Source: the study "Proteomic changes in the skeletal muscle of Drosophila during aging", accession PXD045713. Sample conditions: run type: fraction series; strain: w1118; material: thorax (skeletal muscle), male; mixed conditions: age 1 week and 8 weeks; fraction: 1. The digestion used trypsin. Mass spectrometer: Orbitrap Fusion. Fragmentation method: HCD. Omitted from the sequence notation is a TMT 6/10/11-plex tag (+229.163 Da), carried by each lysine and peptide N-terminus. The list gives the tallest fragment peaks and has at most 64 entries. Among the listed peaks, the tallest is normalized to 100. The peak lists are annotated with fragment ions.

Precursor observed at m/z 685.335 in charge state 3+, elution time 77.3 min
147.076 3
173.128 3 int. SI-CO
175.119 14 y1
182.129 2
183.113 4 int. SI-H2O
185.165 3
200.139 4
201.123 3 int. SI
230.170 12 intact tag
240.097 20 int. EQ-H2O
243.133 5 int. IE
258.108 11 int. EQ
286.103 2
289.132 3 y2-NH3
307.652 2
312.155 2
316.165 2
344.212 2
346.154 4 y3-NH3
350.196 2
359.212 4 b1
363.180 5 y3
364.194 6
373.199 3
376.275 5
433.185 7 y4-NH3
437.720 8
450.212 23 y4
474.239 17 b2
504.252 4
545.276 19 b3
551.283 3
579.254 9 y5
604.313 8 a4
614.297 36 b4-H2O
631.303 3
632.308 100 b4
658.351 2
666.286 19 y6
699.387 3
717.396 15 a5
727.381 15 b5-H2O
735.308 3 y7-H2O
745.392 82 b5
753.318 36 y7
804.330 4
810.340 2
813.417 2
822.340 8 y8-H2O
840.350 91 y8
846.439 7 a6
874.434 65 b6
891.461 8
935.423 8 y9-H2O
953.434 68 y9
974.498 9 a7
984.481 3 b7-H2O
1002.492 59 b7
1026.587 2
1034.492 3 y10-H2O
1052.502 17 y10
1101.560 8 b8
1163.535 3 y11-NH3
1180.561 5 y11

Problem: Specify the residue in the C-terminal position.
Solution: R, that is, arginine.

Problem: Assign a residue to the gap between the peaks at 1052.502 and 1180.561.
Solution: Gap 128.059: glutamine (Q), residue mass 128.059.

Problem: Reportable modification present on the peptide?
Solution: The answer is no.

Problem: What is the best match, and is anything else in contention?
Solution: EDASIEQVLSSSESGMR
Reliability: confident, 99%
Other contenders: nothing close